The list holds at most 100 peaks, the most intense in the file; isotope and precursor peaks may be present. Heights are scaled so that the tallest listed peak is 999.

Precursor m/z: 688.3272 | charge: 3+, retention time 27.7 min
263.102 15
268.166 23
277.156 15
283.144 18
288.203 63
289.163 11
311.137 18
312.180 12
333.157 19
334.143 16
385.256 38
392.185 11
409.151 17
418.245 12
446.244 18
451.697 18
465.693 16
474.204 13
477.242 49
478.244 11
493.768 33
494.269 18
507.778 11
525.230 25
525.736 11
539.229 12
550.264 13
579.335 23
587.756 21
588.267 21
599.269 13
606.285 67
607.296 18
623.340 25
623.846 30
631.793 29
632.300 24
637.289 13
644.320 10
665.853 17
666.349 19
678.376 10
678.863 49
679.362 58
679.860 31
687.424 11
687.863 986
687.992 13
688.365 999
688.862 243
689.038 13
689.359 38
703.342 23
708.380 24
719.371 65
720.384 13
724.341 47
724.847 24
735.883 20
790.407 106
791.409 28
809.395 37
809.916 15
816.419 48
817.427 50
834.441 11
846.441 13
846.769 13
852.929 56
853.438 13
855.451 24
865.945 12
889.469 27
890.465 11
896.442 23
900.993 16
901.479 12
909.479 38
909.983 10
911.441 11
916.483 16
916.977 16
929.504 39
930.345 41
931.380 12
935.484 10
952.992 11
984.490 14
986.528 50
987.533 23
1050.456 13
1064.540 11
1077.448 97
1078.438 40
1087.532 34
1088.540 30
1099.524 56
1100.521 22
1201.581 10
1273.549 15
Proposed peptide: FC[Carbamidomethyl]EQHDLFPVALESTGGR (firm, 99%)
Chemical formula: C90H135N25O29S; Calculated mass: 2061.9578 Da; Intensity explained: 16%; Backbone bonds with an ion: 9 of 17; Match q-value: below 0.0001; Taxon: Myxococcus xanthus; Order not shown by the fragments: F1-D6, S14-T15, G16-R18
Peak assignments: 268.166 [int(PVA)], 289.163 [y3], 409.151 [b6²⁺], 465.693 [b7²⁺], 477.242 [y5], 478.244 [y5 isotope], 493.768 [y10²⁺], 494.269 [y10²⁺ isotope], 539.229 [b8²⁺], 587.756 [b9²⁺], 606.285 [y6], 623.846 [y12²⁺], 637.289 [b10²⁺], 719.371 [y7], 790.407 [y8], 791.409 [y8 isotope], 889.469 [y9], 890.465 [y9 isotope], 986.528 [y10], 987.533 [y10 isotope], 1077.448 [b8]

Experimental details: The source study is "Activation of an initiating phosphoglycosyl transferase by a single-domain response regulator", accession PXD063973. The material is from Myxococcus xanthus DK 1622. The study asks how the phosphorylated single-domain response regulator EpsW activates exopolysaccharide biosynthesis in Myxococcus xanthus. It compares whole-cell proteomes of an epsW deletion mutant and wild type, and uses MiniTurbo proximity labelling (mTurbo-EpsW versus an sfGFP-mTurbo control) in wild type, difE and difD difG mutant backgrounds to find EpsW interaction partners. The peptides result from digestion with trypsin. The peptide ions were fragmented by HCD; the mass spectrometer was Orbitrap Exploris 480.